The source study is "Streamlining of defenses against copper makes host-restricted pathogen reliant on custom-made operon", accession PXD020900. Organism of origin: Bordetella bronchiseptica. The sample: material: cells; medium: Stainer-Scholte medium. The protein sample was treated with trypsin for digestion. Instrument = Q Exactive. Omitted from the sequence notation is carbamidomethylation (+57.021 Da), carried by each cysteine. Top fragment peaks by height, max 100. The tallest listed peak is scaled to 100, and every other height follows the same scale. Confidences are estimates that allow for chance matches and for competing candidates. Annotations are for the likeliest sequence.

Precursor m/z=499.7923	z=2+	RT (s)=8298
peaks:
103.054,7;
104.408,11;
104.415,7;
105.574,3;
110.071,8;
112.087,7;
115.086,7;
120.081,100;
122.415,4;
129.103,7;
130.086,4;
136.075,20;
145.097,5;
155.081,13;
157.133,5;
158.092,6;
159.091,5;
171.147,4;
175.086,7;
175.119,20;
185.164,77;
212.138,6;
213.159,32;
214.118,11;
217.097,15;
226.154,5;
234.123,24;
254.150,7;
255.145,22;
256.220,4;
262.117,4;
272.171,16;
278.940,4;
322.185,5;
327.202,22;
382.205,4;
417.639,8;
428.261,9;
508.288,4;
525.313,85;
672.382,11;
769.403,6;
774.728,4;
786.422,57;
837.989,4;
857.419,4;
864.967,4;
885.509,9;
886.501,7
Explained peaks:
175.119 → y1 +R
272.171 → y2 +P
428.261 → y4 +GV
525.313 → y5 +P
672.382 → y6 +F
786.422 → y7 +N
213.159 → b2 +IV
327.202 → b3 +N
158.092 → y1-NH3
255.145 → y2-NH3
508.288 → y5-NH3
769.403 → y7-NH3
185.164 → a2
155.081 → int PG
214.118 → int VN
234.123 → int NF-CO
254.150 → int PGV
262.117 → int NF
112.087 → imm(R-NH3)
120.081 → imm(F)
Call: IVNFPGVPR (confident)
Modified residues: none
Formula: C47H75N13O11
Calculated monoisotopic mass: 997.5709 Da
Intensity explained: 74%
Cleavages seen: 6 of 8
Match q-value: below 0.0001
Species: Bordetella bronchiseptica
Neutral mass: 997.570 Da